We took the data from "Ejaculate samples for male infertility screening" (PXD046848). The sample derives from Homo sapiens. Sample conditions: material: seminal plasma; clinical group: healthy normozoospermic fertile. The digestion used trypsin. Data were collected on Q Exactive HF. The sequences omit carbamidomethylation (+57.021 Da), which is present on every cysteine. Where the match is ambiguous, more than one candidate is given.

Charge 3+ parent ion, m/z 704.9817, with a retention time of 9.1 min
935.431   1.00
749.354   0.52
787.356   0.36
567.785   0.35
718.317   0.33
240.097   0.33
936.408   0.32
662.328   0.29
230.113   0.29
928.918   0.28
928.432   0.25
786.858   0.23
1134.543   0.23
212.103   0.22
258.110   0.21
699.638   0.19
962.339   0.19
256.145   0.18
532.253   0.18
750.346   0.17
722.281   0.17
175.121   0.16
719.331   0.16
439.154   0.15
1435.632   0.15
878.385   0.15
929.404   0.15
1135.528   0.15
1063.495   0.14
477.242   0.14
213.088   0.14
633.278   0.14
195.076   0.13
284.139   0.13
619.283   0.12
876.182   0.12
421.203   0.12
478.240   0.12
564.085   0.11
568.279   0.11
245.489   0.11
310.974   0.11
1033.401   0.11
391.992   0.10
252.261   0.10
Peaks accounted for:
175.121 → y1+
477.242 → y4+
662.328 → y6+
749.354 → y7+
878.385 → y8+
935.431 → y9+
1063.495 → y10+
532.253 → y10++
1134.543 → y11+
567.785 → y11++
1435.632 → y14+
718.317 → y14++
786.858 → y15++
928.432 → y17++
619.283 → y17+++
258.110 → b2+
240.097 → b2-H2O+
1033.401 → b9-NH3+
230.113 → a2+
256.145 → int. PW-CO
284.139 → int. PW
787.356 → y15++ isotope
Best match: QEPWHGEN(deam)AKGESGQSTNR (confidence 95%)
PTMs: deamidation on N8
Monoisotopic mass: 2111.9257 Da
Error: -1.1 ppm
Bonds covered: 11 of 18
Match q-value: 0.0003
Measured neutral mass: 2111.923 Da